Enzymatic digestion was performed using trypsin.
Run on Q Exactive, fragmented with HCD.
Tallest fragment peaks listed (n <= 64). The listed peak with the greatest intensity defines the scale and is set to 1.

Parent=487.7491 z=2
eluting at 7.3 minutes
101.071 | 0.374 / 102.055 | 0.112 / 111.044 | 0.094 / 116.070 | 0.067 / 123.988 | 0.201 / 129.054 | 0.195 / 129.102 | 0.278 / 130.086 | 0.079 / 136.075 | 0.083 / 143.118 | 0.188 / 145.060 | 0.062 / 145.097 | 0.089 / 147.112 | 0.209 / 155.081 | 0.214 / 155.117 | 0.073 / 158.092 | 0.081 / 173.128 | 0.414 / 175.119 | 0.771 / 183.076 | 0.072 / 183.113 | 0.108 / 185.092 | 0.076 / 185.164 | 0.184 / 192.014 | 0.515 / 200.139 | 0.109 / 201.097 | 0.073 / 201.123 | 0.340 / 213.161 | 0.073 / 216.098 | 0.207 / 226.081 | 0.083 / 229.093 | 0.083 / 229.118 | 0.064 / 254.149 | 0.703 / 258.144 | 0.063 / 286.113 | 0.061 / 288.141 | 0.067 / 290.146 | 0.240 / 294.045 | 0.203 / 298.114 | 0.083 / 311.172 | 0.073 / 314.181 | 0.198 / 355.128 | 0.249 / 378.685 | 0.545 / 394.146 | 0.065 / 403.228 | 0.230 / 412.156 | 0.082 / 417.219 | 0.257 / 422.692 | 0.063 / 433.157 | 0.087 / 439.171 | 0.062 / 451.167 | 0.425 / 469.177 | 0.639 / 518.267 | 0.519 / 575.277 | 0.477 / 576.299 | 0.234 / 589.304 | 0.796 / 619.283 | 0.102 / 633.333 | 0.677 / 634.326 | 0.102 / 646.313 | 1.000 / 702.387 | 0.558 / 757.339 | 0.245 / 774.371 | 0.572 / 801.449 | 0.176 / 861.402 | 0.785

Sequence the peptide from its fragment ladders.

The precursor has m/z 487.7491 and charge 2+, which gives a neutral mass of 973.484 Da.

The y series goes from the C-terminus, and its starting value is water plus a proton (19.018):
y1 175.119: +156.101 = R
y2 290.146: +115.027 = D
y3 403.228: +113.082 = L/I
y4 575.277: +172.049 = D(+57.02)
y5 646.313: +71.036 = A
y6 774.371: +128.058 = Q
y7 861.402: +87.031 = S
Step from the final y ion to the whole peptide (MH+): 113.09 = L/I

matched_peptide = LSQAD(+57.02)IDR; calculated_mass = 973.483 Da. The steps do not tell L from I, so the letters chosen there are not shown by the ladders.

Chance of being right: 90%
Assignments: 175.119 y1 +R, 290.146 y2 +D, 403.228 y3 +I, 575.277 y4 +D(+57.02), 288.141 y4(2+), 646.313 y5 +A, 774.371 y6 +Q, 861.402 y7 +S, 201.123 b2 +LS, 158.092 y1-17, 757.339 y6-17, 378.685 y6-18(2+), 422.692 y7-17(2+), 183.113 b2-18, 311.172 b3-18, 173.128 a2, 101.071 imm(Q)